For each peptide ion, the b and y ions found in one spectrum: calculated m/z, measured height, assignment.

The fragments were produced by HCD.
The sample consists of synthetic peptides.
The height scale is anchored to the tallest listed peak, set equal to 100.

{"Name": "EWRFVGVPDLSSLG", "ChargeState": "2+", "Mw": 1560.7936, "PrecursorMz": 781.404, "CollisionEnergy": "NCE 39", "mz_values": [189.123,472.230,591.298,619.299,688.351,718.367,775.389,874.457,1086.537,1199.621], "intensity_values": [24,18,5,8,5,9,46,98,100,5], "assignment": ["y2+","b3+","y6+","b4+","y7+","b5+","b6+","b7+","b9+","b10+"]}

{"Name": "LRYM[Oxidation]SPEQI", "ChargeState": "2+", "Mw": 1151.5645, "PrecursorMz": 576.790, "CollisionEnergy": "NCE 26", "mz_values": [132.102,260.160,270.192,334.165,382.692,389.203,447.213,486.256,511.242,573.288,580.291,667.323,764.376,883.387,893.419,1021.477], "intensity_values": [18,27,12,6,11,2,40,13,61,6,30,80,3,4,100,48], "assignment": ["y1+","y2+","b2+","b5++","b6++","y3+","b7++","y4+","b8++","y5+","b4+","b5+","b6+","y7+","b7+","b8+"]}

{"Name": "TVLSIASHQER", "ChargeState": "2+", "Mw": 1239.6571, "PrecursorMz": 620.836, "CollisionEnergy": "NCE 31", "mz_values": [175.119,201.123,304.162,314.207,364.178,401.239,420.720,432.220,464.236,520.778,569.279,570.312,656.311,727.348,840.432,927.464,1040.548], "intensity_values": [12,63,2,15,6,16,7,5,27,47,10,2,29,100,34,57,52], "assignment": ["y1+","b2+","y2+","b3+","y6++","b4+","y7++","y3+","y8++","y9++","y4+","y10++","y5+","y6+","y7+","y8+","y9+"]}

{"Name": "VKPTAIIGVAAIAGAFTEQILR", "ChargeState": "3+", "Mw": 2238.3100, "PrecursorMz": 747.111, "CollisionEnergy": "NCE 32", "mz_values": [175.119,288.203,440.287,475.805,511.324,529.346,658.388,759.436,780.498,906.504,977.541,1021.640,1034.563,1105.600,1218.684], "intensity_values": [19,14,33,16,13,16,17,31,28,50,18,40,100,75,15], "assignment": ["y1+","y2+","b9++","b10++","b11++","y4+","y5+","y6+","b8+","y7+","y8+","b11+","y9+","y10+","y11+"]}

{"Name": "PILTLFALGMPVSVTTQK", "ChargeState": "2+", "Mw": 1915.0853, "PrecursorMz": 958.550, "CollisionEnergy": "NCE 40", "mz_values": [147.113,211.144,275.171,324.228,376.219,425.276,477.267,538.360,576.335,663.367,859.488,1047.550], "intensity_values": [16,100,10,45,12,24,28,5,7,18,24,5], "assignment": ["y1+","b2+","y2+","b3+","y3+","b4+","y4+","b5+","y5+","y6+","y8+","y10+"]}

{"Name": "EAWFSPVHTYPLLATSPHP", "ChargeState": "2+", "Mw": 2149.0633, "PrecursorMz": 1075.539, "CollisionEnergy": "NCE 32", "mz_values": [116.071,201.087,253.130,350.182,387.166,437.214,534.235,538.262,609.299,621.267,667.349,714.851,722.383,765.409,808.925,835.467,932.520,954.447,1055.495,1095.583,1196.631,1218.558,1333.690,1428.695,1529.811,1541.779,1616.843], "intensity_values": [5,13,59,100,68,23,14,21,27,20,30,11,15,24,18,13,93,22,29,44,40,55,43,25,44,17,30], "assignment": ["y1+","b2+","y2+","y3+","b3+","y4+","b4+","y5+","y6+","b5+","y12++","b12++","y7+","y14++","y15++","y8+","y9+","b8+","b9+","y10+","y11+","b10+","y12+","b12+","y14+","b13+","y15+"]}

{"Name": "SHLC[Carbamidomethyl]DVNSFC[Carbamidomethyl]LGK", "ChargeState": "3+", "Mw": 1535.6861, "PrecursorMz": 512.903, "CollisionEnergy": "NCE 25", "mz_values": [147.113,204.134,225.098,307.124,312.662,317.218,338.182,356.178,356.658,413.200,457.195,477.249,498.213,613.240,624.317,711.349,712.308,825.392,913.383], "intensity_values": [7,14,11,9,2,8,9,2,7,6,8,37,11,100,32,54,45,55,2], "assignment": ["y1+","y2+","b2+","b5++","y5++","y3+","b3+","y6++","b6++","y7++","b8++","y4+","b4+","b5+","y5+","y6+","b6+","y7+","b8+"]}

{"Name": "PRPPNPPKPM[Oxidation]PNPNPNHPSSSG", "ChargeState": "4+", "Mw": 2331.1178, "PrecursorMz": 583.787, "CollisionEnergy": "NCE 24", "mz_values": [163.071,254.161,281.658,330.185,376.871,391.675,434.188,447.236,479.587,497.223,517.601,526.244,562.310,564.803,590.946,633.653,670.351,724.025,753.036,775.898,782.343,824.425,837.389,881.446,896.386,993.438], "intensity_values": [4,4,7,2,2,14,7,53,5,64,19,3,18,14,2,4,100,3,3,9,58,2,3,2,3,19], "assignment": ["y2+","b2+","b5++","b6++","b10+++","y8++","y5+","b12+++","b13+++","y10++","b14+++","y15+++","b5+","b10++","y17+++","b17+++","b12++","b20+++","b21+++","b14++","y8+","b15++","y16++","b16++","y9+","y10+"]}

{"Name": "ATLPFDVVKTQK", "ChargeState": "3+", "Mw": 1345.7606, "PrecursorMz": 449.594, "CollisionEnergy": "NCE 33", "mz_values": [147.113,173.092,252.661,275.171,286.176,302.195,351.729,376.219,409.243,482.777,504.314,530.297,531.303,587.845,603.382,702.451,817.478,964.546,1061.599], "intensity_values": [15,27,1,5,1,1,3,28,5,20,32,3,100,7,30,20,54,35,6], "assignment": ["y1+","b2+","y4++","y2+","b3+","y5++","y6++","y3+","y7++","y8++","y4+","b5+","y9++","y10++","y5+","y6+","y7+","y8+","y9+"]}

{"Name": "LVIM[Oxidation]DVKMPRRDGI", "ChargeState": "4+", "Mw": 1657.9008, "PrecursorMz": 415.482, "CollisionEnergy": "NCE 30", "mz_values": [132.102,213.160,326.244,357.875,422.727,445.229,482.923,486.774,515.946,536.308,593.822,667.339,723.881], "intensity_values": [11,61,11,7,7,25,63,19,13,33,98,100,13], "assignment": ["y1+","b2+","b3+","y9+++","y7++","y11+++","y12+++","y8++","y13+++","y9++","y10++","y11++","y12++"]}

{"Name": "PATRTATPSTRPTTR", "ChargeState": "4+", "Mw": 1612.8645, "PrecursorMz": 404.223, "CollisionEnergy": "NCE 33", "mz_values": [169.097,175.119,213.627,299.669,305.838,409.728,413.226,458.254,474.267,482.599,506.278,508.778,544.296,594.820,699.378], "intensity_values": [2,4,2,2,4,7,2,24,7,26,100,3,2,4,1], "assignment": ["b2+","y1+","b4++","b6++","y8+++","y7++","b12+++","y8++","y4+","y13+++","y14+++","y9++","y10++","y11++","b7+"]}